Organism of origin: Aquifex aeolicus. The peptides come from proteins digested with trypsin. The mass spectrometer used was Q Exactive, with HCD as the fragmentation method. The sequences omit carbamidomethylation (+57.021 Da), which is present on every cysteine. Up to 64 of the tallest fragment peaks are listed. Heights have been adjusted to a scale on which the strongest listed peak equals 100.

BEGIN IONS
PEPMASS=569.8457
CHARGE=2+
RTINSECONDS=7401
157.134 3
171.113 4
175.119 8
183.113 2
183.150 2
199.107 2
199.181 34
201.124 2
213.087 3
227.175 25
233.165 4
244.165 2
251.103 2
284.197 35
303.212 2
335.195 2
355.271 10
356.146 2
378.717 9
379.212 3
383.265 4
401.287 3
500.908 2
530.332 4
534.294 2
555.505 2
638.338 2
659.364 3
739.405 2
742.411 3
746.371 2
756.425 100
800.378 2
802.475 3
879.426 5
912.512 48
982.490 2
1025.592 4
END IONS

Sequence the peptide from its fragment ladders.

The precursor is at m/z 569.8457, its charge is 2+, and its neutral mass is 1137.677 Da.

From a start of water plus a proton (19.018), the y ions read from the C-terminal end:
y1 175.119: +156.101 = R
y3 401.287: +226.168 = tentatively L/I + L/I
y4 530.332: +129.045 = E
y6 756.425: +226.093 = a gap that could be E + P
y? 912.512: +156.087 = a gap that could be R, or G + V
y? 1025.592: +113.080 = L/I
Spacing between the final y ion and MH+: 113.09 = L/I

The b series is read from the N-terminus and starts from a proton (1.007):
b2 227.175: +226.168 = tentatively L/I + L/I
b3 284.197: +57.022 = G
b4 383.265: +99.068 = V

So far the sequence reads LLGV[226.093 Da]E[226.168 Da]R, with masses in place of the unread parts. Read L as L or I.

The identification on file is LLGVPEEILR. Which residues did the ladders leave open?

226.093: PE, 226.095 by calculation
226.168: IL, 226.168 by calculation
The peptide's calculated mass is 1137.676 Da.

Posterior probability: 99%
Ions assigned:
171.113,int(LG)
175.119,y1
199.181,a2
227.175,b2
284.197,b3
355.271,a4
356.146,int(PEE)
378.717,y6++
383.265,b4
401.287,y3
530.332,y4
739.405,y6-NH3
756.425,y6
912.512,y8
1025.592,y9